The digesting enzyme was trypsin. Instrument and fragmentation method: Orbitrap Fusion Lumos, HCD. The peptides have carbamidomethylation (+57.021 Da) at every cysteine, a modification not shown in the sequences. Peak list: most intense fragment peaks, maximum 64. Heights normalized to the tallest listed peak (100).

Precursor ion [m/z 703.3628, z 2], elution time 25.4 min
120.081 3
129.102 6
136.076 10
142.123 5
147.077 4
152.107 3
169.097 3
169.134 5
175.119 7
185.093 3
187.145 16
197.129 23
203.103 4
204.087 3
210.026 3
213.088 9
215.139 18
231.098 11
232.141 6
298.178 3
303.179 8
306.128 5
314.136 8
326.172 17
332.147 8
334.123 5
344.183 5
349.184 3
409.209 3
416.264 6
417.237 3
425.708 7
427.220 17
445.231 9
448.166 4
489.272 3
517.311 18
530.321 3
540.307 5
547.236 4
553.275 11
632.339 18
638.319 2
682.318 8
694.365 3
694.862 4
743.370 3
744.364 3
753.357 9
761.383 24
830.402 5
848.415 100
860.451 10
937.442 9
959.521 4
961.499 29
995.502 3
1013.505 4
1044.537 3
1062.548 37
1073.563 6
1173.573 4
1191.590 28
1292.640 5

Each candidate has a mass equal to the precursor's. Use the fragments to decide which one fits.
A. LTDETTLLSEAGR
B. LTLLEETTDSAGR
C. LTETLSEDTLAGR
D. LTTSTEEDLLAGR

It's C: LTETLSEDTLAGR. b and y ion matches: 7 for A, 6 for B, 15 for C and 7 for D.

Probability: 0.99
Marked peaks: 848.415 (y8), 1062.548 (y10), 961.499 (y9), 1191.590 (y11), 761.383 (y7), 197.129 (b2-H2O), 632.339 (y6), 215.139 (b2), 517.311 (y5), 326.172 (b3-H2O), 427.220 (b4-H2O), 187.145 (a2), 231.098 (int(TE)), 213.088 (int(TE-H2O)), 445.231 (b4), 314.136 (int(TET-H2O)), 332.147 (int(TET)), 303.179 (y3), 175.119 (y1), 232.141 (y2), 416.264 (y4), 344.183 (b3), 1292.640 (y12), 540.307 (b5-H2O), 830.402 (y8-H2O), 694.862 (precursor-H2O++ M+1), 203.103 (int(TE-CO)), 1173.573 (y11-H2O), 743.370 (y7-H2O), 694.365 (precursor-H2O++), 1044.537 (y10-H2O), 417.237 (a4)